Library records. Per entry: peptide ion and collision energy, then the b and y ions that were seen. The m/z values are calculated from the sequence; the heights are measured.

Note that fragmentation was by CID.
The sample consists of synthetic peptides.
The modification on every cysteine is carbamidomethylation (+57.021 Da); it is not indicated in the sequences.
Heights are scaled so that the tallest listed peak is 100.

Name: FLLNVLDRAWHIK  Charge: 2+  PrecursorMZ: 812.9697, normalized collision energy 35
> 260.197 / 4 (y2+)
> 261.160 / 3 (b2+)
> 374.244 / 2 (b3+)
> 397.256 / 9 (y3+)
> 405.740 / 2 (y6++)
> 486.287 / 2 (b8++)
> 488.287 / 4 (b4+)
> 521.806 / 2 (b9++)
> 569.330 / 5 (y9++)
> 583.335 / 8 (y4+)
> 587.355 / 10 (b5+)
> 614.846 / 4 (b10++)
> 626.352 / 6 (y10++)
> 654.372 / 7 (y5+)
> 682.893 / 29 (y11++)
> 683.375 / 100 (b11++)
> 700.439 / 8 (b6+)
> 739.917 / 48 (b12++)
> 925.500 / 13 (y7+)
> 971.567 / 4 (b8+)
> 1038.584 / 14 (y8+)
> 1042.604 / 9 (b9+)
> 1137.653 / 6 (y9+)
> 1228.684 / 45 (b10+)
> 1251.696 / 3 (y10+)
> 1364.780 / 3 (y11+)
> 1365.743 / 14 (b11+)
> 1478.827 / 2 (b12+)

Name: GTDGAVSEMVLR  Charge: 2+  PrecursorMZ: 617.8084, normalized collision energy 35
> 274.103 / 2 (b3+)
> 288.203 / 14 (y2+)
> 331.125 / 1 (b4+)
> 387.271 / 12 (y3+)
> 402.162 / 15 (b5+)
> 501.230 / 24 (b6+)
> 518.312 / 17 (y4+)
> 538.774 / 7 (y10++)
> 588.262 / 9 (b7+)
> 589.298 / 7 (y11++)
> 647.354 / 19 (y5+)
> 717.305 / 6 (b8+)
> 734.387 / 100 (y6+)
> 833.455 / 64 (y7+)
> 848.345 / 7 (b9+)
> 904.492 / 7 (y8+)
> 947.414 / 11 (b10+)
> 961.514 / 8 (y9+)
> 1060.498 / 10 (b11+)
> 1076.541 / 5 (y10+)

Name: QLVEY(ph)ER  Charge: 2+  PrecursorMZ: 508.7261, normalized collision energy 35
> 175.119 / 2 (y1+)
> 242.150 / 8 (b2+)
> 304.162 / 11 (y2+)
> 338.621 / 4 (y4++)
> 341.218 / 7 (b3+)
> 388.155 / 84 (y5++)
> 444.697 / 1 (y6++)
> 470.261 / 1 (b4+)
> 547.191 / 51 (y3+)
> 676.234 / 100 (y4+)
> 775.302 / 34 (y5+)
> 842.333 / 1 (b6+)

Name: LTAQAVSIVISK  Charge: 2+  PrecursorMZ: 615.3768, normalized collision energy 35
> 215.139 / 11 (b2+)
> 234.145 / 19 (y2+)
> 286.176 / 3 (b3+)
> 347.229 / 34 (y3+)
> 373.245 / 4 (y7++)
> 414.235 / 15 (b4+)
> 446.297 / 90 (y4+)
> 472.792 / 7 (y9++)
> 485.272 / 24 (b5+)
> 508.311 / 34 (y10++)
> 559.381 / 64 (y5+)
> 584.340 / 41 (b6+)
> 646.413 / 100 (y6+)
> 671.372 / 22 (b7+)
> 745.482 / 74 (y7+)
> 784.456 / 42 (b8+)
> 816.519 / 68 (y8+)
> 883.525 / 26 (b9+)
> 944.578 / 25 (y9+)
> 996.609 / 22 (b10+)
> 1015.615 / 47 (y10+)
> 1083.641 / 11 (b11+)
> 1116.662 / 5 (y11+)

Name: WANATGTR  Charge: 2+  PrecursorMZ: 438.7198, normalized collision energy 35
> 175.119 / 4 (y1+)
> 217.622 / 1 (y4++)
> 258.124 / 34 (b2+)
> 276.167 / 3 (y2+)
> 310.162 / 1 (y6++)
> 333.188 / 21 (y3+)
> 372.167 / 13 (b3+)
> 434.236 / 12 (y4+)
> 443.204 / 1 (b4+)
> 505.273 / 24 (y5+)
> 544.251 / 5 (b5+)
> 601.273 / 4 (b6+)
> 619.316 / 100 (y6+)
> 690.353 / 18 (y7+)
> 702.321 / 2 (b7+)

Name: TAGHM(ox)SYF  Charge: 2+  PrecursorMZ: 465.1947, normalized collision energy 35
> 166.086 / 47 (y1+)
> 173.092 / 7 (b2+)
> 329.150 / 11 (y2+)
> 350.642 / 8 (y5++)
> 367.172 / 3 (b4+)
> 382.655 / 26 (b7++)
> 414.671 / 4 (y7++)
> 416.182 / 5 (y3+)
> 514.208 / 4 (b5+)
> 563.217 / 2 (y4+)
> 601.240 / 10 (b6+)
> 700.276 / 3 (y5+)
> 757.297 / 25 (y6+)
> 764.303 / 100 (b7+)
> 828.334 / 1 (y7+)

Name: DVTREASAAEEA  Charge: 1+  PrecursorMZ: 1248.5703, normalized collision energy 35
> 472.251 / 3 (b4+)
> 601.294 / 4 (b5+)
> 672.331 / 2 (b6+)
> 759.363 / 2 (b7+)
> 777.326 / 1 (y8+)
> 830.400 / 4 (b8+)
> 901.437 / 7 (b9+)
> 933.427 / 4 (y9+)
> 1030.480 / 41 (b10+)
> 1034.475 / 7 (y10+)
> 1133.543 / 100 (y11+)
> 1159.523 / 37 (b11+)